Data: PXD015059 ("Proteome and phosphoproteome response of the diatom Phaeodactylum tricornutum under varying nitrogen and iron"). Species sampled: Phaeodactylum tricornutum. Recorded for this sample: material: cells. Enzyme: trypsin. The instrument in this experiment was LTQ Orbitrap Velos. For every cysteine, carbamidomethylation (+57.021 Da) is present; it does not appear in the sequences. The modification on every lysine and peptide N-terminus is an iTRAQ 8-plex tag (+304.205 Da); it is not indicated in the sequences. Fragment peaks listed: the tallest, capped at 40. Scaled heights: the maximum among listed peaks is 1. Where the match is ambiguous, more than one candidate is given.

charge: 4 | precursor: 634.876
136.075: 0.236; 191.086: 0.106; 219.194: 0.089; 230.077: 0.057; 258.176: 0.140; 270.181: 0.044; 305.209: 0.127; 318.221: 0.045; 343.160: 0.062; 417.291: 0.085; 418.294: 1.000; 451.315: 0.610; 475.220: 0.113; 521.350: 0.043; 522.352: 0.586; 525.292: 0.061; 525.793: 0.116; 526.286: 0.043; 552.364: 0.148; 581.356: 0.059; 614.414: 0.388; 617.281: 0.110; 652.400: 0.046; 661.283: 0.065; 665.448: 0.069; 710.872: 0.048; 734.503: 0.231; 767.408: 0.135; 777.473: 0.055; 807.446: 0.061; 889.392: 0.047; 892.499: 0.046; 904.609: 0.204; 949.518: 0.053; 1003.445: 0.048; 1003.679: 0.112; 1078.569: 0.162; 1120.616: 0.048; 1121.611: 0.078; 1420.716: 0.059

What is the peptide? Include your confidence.
1. IPVYDGEIDNIVGIVLAK: almost certain

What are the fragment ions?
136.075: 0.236 imm Y; 191.086: 0.106 unknown; 219.194: 0.089 unknown; 230.077: 0.057 int. DN; 258.176: 0.140 unknown; 270.181: 0.044 int. IVG; 305.209: 0.127 whole tag; 318.221: 0.045 y3++; 343.160: 0.062 int. IDN; 417.291: 0.085 unknown; 418.294: 1.000 b1; 451.315: 0.610 y1; 475.220: 0.113 unknown; 521.350: 0.043 unknown; 522.352: 0.586 y2; 525.292: 0.061 unknown; 525.793: 0.116 unknown; 526.286: 0.043 unknown; 552.364: 0.148 unknown; 581.356: 0.059 unknown; 614.414: 0.388 b3; 617.281: 0.110 unknown; 652.400: 0.046 unknown; 661.283: 0.065 int. PVYDGE; 665.448: 0.069 unknown; 710.872: 0.048 unknown; 734.503: 0.231 y4; 767.408: 0.135 unknown; 777.473: 0.055 b4; 807.446: 0.061 unknown; 889.392: 0.047 unknown; 892.499: 0.046 b5; 904.609: 0.204 y6; 949.518: 0.053 b6; 1003.445: 0.048 unknown; 1003.679: 0.112 y7; 1078.569: 0.162 b7; 1120.616: 0.048 unknown; 1121.611: 0.078 unknown; 1420.716: 0.059 b10

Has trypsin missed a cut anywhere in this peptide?
No missed sites.

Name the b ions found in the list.
b1, b3, b4, b5, b6, b7 and b10.

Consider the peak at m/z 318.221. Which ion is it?
The signal at m/z 318.221 is annotated y3++: the last 3 residues (LAK), charge 2+.